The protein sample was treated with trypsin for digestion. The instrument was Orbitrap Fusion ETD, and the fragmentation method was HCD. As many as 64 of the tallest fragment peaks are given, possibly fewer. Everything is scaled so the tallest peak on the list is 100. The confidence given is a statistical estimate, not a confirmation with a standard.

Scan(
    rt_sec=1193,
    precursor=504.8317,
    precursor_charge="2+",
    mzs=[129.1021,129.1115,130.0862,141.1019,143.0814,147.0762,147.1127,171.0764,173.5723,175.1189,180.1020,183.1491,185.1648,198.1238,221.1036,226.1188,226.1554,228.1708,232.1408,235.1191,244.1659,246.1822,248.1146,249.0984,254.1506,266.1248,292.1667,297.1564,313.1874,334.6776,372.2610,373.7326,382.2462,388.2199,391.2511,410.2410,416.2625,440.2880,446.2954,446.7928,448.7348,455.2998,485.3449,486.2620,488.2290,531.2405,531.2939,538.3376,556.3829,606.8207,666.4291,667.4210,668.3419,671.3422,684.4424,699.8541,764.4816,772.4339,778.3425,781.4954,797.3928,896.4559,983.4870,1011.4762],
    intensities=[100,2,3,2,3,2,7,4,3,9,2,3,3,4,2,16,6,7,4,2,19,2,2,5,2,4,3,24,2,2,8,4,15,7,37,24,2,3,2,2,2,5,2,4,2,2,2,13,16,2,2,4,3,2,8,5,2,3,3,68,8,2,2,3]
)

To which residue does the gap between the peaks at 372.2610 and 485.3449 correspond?
The gap amounts to 113.0839; the matching residue is leucine or isoleucine (L/I) at residue mass 113.0841.

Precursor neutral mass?
1007.649 Da, the result of (m/z minus 1.00728) times 2.

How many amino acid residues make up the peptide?
Number of residues: 9.

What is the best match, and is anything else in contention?
VKPQAIKPK
Conf.: confident, 99%
Runners-up: -

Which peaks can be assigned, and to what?
129.1021,y1-H2O
781.4954,y7
391.2511,y7^2+
297.1564,int. PQA
410.2410,int. PQAI
244.1659,y2
556.3829,y5
538.3376,int. PQAIK
684.4424,y6
372.2610,y3
228.1708,b2
147.1127,y1
226.1554,y2-H2O
455.2998,y8^2+
667.4210,y6-NH3
130.0862,y1-NH3
313.1874,int. QAI
485.3449,y4
254.1506,b5-NH3^2+

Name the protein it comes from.
Large ribosomal subunit protein eL29 (Rpl29, P47915), residues 76 to 84; the same sequence is also encoded elsewhere (other genes: 1).

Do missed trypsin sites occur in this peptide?
There are none.

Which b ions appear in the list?
b2.